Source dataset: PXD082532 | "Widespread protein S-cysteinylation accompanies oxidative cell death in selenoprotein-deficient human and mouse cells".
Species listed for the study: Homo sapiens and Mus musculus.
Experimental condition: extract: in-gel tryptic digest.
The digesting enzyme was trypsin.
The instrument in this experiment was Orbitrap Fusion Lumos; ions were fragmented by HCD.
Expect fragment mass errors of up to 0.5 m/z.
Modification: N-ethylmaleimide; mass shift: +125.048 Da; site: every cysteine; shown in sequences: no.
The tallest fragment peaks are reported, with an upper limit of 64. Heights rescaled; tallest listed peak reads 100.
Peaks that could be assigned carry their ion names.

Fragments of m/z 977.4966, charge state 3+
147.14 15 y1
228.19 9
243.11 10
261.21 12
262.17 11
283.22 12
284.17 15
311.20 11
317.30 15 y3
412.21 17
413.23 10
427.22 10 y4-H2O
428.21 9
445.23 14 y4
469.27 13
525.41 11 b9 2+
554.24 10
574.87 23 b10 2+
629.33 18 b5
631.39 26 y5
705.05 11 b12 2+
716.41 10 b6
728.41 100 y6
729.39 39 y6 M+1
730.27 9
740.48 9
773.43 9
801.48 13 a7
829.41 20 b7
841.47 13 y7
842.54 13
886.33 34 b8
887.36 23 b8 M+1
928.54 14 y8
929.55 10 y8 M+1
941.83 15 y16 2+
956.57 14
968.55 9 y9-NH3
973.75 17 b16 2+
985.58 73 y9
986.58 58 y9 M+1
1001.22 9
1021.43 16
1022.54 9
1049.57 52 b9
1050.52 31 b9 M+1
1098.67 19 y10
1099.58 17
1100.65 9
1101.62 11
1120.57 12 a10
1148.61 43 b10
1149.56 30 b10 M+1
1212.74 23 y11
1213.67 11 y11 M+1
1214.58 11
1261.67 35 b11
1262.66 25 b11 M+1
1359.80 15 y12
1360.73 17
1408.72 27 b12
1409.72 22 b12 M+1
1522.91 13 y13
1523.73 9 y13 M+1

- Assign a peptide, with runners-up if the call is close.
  {"RDDLESLGYVLM[+15.9949]YFNLGSLPWQGLK": "99%"}

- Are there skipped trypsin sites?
  Total missed: 1 (after R1).

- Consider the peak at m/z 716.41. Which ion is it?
  The peak at m/z 716.41 is the ion b6, which here means the first 6 residues (RDDLES), charge 1+.

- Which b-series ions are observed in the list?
  b5, b6, b7, b8, b9, b10, b11, b12 and b16.

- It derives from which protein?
  Casein kinase I isoform delta (CSNK1D, P48730, Homo sapiens), residues 193 to 217 (not unique: other genes encoding it, 3).